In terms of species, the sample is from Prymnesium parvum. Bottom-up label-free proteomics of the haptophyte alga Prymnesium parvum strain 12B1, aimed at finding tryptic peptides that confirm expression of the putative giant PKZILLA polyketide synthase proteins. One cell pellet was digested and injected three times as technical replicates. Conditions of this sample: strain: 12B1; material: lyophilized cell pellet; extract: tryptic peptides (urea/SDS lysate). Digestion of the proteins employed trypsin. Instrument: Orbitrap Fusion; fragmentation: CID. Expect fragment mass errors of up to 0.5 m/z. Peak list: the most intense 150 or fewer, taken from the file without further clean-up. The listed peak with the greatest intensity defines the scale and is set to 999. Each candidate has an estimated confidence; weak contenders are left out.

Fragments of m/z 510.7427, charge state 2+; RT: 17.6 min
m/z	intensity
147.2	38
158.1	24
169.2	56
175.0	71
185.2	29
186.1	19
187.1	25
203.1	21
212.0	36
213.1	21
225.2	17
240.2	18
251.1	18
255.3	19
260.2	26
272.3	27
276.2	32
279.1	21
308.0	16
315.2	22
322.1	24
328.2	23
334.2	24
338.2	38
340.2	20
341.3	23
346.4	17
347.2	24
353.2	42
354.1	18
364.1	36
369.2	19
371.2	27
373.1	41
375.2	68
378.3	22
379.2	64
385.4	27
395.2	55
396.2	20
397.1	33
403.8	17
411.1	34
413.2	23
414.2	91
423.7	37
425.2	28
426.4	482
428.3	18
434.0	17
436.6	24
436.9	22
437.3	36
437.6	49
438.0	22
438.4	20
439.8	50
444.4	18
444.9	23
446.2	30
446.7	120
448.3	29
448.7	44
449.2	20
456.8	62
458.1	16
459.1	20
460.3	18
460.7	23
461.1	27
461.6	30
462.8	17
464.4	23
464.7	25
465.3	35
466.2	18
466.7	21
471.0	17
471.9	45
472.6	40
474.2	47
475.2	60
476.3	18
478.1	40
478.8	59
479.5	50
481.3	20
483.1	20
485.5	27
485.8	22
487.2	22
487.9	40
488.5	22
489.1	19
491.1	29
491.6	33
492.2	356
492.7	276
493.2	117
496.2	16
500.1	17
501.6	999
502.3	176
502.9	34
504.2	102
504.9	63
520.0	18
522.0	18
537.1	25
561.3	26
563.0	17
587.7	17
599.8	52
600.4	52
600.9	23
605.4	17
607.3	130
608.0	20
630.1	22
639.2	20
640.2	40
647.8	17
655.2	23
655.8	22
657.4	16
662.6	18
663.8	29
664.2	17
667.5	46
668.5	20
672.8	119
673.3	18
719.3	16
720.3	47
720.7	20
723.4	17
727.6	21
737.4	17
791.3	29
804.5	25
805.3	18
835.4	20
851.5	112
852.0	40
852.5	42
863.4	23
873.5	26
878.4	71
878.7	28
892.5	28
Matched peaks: 147.2 -> y1 +K, 276.2 -> y2 +E, 607.3 -> y5 +SED, 720.3 -> y6 +L, 878.4 -> y8 +SA, 414.2 -> b5, 501.6 -> prec-H2O²⁺
Sequence: AASALSEDEK
Confidence: 0.99
Runners-up: none
Formula: C41H69N11O19
Calculated mass: 1019.4771 Da
Intensity explained: 20%
Bonds covered: 5 of 9
Protein's organism: Prymnesium parvum
Observed mass: 1019.471 Da